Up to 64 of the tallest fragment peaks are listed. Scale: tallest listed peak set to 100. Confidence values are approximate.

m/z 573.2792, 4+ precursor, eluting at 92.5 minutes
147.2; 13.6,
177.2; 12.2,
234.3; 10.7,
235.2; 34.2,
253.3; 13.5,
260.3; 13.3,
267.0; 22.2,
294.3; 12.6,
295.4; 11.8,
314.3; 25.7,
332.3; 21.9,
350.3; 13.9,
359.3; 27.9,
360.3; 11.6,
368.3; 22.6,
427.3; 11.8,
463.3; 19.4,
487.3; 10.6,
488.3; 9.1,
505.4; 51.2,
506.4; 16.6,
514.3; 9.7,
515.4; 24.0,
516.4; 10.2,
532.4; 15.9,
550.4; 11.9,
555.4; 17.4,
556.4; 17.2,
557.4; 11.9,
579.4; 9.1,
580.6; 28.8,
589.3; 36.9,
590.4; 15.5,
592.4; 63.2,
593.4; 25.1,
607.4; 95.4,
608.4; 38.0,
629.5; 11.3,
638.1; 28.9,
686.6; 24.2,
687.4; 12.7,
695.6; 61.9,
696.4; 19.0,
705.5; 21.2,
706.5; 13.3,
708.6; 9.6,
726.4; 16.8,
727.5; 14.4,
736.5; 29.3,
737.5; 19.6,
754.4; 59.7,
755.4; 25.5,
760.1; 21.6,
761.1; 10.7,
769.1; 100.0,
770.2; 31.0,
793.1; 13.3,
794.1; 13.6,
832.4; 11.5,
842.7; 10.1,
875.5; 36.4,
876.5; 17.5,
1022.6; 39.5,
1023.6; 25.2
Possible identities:
1) HPDLSGFFDN[+0.9840]HFGLISPNFK (fairly confident)
Mods: deamidation on N10
Elemental formula: C108H148N26O30
Error: +1.0 ppm
Backbone bonds with an ion: 16 of 19
Order not shown by the fragments: H1-P2, G13-L14, P17-N18
Fragment ions:
* 147.2 = y1
* 294.3 = y2
* 505.4 = y4
* 253.3 = y4(2+)
* 592.4 = y5
* 705.5 = y6
* 875.5 = y8
* 1022.6 = y9
* 580.6 = y10(2+)
* 638.1 = y11(2+)
* 695.6 = y12(2+)
* 769.1 = y13(2+)
* 842.7 = y14(2+)
* 235.2 = b2
* 350.3 = b3
* 463.3 = b4
* 550.4 = b5
* 607.4 = b6
* 754.4 = b7
* 708.6 = b12(2+)
* 487.3 = y4-H2O
* 589.3 = b6-H2O
* 579.4 = a6
* 726.4 = a7
* 506.4 = y4+i
* 590.4 = b6-H2O+i
* 593.4 = y5+i
* 608.4 = b6+i
* 755.4 = b7+i
* 876.5 = y8+i
* 1023.6 = y9+i

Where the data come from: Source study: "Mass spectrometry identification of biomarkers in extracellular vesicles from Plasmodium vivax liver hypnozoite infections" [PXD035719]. Recorded for this sample: material: plasma extracellular vesicles. Proteins were cut into peptides with trypsin. Instrument and fragmentation method: Orbitrap Fusion Lumos, HCD. Fragment tolerance: 0.5 m/z.